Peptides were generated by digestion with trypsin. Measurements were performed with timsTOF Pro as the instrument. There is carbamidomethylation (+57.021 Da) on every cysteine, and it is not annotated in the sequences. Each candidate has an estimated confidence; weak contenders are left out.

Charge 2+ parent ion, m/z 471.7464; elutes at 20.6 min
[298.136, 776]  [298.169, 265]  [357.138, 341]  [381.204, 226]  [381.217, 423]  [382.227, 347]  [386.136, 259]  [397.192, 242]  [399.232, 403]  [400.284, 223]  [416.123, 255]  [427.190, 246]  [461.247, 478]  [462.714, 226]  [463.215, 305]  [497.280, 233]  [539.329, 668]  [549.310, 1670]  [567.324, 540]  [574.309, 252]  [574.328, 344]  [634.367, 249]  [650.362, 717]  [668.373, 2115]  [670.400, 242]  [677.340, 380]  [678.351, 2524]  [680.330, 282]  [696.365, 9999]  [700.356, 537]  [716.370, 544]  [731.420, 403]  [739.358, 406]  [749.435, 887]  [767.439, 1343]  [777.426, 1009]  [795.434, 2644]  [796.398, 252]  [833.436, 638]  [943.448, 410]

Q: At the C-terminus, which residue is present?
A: E, glutamate.

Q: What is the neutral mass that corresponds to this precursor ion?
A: From (m/z − 1.00728) × 2 we get 941.478 Da.

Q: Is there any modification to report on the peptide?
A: None to report.

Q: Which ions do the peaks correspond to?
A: 696.365 b6; 795.434 b7; 678.351 b6-H2O; 668.373 a6; 549.310 b5-H2O; 767.439 a7; 777.426 b7-H2O; 298.136 internal PAE; 539.329 a5; 567.324 b5; 700.356 y6; 399.232 b3

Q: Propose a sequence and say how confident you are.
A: ELRPAEVE (near certain, 99%)

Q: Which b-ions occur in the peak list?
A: b3, b5, b6 and b7.